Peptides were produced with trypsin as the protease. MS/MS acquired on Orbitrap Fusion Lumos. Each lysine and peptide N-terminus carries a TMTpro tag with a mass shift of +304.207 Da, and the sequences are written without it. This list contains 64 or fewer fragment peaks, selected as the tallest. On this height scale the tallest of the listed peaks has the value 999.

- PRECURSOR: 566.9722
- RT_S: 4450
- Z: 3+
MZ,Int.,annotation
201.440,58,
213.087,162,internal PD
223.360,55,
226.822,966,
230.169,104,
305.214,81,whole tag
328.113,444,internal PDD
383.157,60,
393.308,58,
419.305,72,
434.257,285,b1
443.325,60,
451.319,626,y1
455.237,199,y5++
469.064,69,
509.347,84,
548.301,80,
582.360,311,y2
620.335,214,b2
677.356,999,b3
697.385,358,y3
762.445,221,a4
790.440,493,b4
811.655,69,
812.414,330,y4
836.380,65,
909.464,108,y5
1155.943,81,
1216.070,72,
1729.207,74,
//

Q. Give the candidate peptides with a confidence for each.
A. EWGLPDDMK
Est. probability: 0.99

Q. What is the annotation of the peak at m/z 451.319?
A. The identity of the m/z 451.319 peak is y1: the last residue (K), charge 1+.

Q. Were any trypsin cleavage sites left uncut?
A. None were missed.

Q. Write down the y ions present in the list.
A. y1, y2, y3, y4 and y5.